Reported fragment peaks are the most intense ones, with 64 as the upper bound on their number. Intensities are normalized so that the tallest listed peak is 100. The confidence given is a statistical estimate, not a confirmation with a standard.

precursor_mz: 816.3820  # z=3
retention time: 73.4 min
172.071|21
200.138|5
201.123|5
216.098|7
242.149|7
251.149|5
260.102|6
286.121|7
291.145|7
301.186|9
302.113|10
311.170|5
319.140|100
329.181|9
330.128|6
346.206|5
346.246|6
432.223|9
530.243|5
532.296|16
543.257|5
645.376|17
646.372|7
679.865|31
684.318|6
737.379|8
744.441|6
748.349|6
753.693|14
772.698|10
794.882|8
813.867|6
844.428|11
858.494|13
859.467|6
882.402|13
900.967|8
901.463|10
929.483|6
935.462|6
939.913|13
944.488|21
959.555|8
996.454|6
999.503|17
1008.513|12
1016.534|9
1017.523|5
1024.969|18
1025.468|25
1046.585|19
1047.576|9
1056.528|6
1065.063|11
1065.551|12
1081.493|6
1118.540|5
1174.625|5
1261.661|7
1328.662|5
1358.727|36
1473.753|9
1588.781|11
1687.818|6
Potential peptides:
1. MGPLGLDHMASSIERMGQTMER (prob. 90%)
Mods: none
Formula: C99H167N31O33S4
Precursor error: +0.7 ppm
Explained intensity: 17%
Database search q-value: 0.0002
Species: Mus musculus
Measured neutral mass: 2446.124 Da
Order not fixed by the main ion series: A10-R22
Peak assignments:
172.071|21 ?
200.138|5 ?
201.123|5 ?
216.098|7 ?
242.149|7 ?
251.149|5 ?
260.102|6 ?
286.121|7 b3
291.145|7 ?
301.186|9 ?
302.113|10 ?
311.170|5 ?
319.140|100 ?
329.181|9 ?
330.128|6 ?
346.206|5 ?
346.246|6 ?
432.223|9 ?
530.243|5 ?
532.296|16 ?
543.257|5 ?
645.376|17 ?
646.372|7 ?
679.865|31 ?
684.318|6 ?
737.379|8 ?
744.441|6 ?
748.349|6 y13²⁺
753.693|14 y20³⁺
772.698|10 y21³⁺
794.882|8 ?
813.867|6 y14²⁺
844.428|11 ?
858.494|13 ?
859.467|6 ?
882.402|13 y15²⁺
900.967|8 ?
901.463|10 ?
929.483|6 ?
935.462|6 ?
939.913|13 y16²⁺
944.488|21 ?
959.555|8 ?
996.454|6 y17²⁺
999.503|17 ?
1008.513|12 ?
1016.534|9 ?
1017.523|5 ?
1024.969|18 y18²⁺
1025.468|25 y18²⁺ 13C
1046.585|19 ?
1047.576|9 ?
1056.528|6 ?
1065.063|11 ?
1065.551|12 ?
1081.493|6 y19²⁺
1118.540|5 ?
1174.625|5 ?
1261.661|7 ?
1328.662|5 ?
1358.727|36 ?
1473.753|9 ?
1588.781|11 ?
1687.818|6 ?
Another precursor seems to contribute: NGFIQSLKDDPSQSANVLGEAQK [z=3] - 172.071 b2; 319.140 b3; 346.206 y3; 432.223 b4; 1016.534 y10; 1118.540 b10

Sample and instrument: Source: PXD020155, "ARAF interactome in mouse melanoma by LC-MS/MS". The material is from Mus musculus. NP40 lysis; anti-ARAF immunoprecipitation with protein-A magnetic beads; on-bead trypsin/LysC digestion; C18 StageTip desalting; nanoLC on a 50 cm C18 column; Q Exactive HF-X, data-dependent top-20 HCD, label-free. Sample details: strain: NRAS-mutated mouse melanoma cells; material: cultured melanoma cells; medium: HAM F-12 with 10% fetal bovine serum; extract: anti-ARAF immunoprecipitation, on-bead tryptic digest. Cleavage enzyme: trypsin. The instrument was Q Exactive HF-X, and the fragmentation method was HCD.